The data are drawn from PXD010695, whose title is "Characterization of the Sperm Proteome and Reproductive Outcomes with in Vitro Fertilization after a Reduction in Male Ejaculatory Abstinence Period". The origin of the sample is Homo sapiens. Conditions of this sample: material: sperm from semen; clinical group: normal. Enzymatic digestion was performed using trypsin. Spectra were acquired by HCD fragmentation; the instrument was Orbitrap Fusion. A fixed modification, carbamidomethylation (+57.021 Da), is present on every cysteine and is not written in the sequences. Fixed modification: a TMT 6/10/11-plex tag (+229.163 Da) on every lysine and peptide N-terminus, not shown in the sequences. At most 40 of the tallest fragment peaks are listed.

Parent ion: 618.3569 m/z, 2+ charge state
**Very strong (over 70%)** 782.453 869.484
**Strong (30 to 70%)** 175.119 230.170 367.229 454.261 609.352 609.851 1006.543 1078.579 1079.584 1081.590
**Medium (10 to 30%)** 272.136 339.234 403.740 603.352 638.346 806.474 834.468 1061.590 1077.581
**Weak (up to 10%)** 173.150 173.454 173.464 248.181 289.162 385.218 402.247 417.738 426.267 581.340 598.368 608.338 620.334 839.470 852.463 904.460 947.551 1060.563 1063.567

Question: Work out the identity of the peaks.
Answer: 175.119 = y1 +R, 289.162 = y2 +N, 402.247 = y3 +L, 598.368 = y5 +PV, 782.453 = y7 +PS, 869.484 = y8 +S, 367.229 = b1 +H, 454.261 = b2 +S, 638.346 = b4 +PS, 834.468 = b6 +PV, 417.738 = b6 2+, 947.551 = b7 +L, 1061.590 = b8 +N, 272.136 = y2-NH3, 385.218 = y3-NH3, 581.340 = y5-NH3, 852.463 = y8-NH3, 620.334 = b4-H2O, 339.234 = a1, 426.267 = a2, 806.474 = a6, 609.352 = precursor-H2O 2+, 608.338 = internal-PSPVLN, 230.170 = intact tag, 609.851 = precursor-H2O 2+ isotope

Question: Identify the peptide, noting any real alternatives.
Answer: HSPSPVLNR, confident, 99%

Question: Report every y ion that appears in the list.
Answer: y1, y2, y3, y5, y7 and y8.

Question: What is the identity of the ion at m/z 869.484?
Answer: Assignment for m/z 869.484: y8, i.e. the last 8 residues (SPSPVLNR), charge 1+.

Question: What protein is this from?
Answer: Spermatogenesis-associated protein 6 (SPATA6, Q9NWH7), residues 351 to 359.

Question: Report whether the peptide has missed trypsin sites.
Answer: There are none.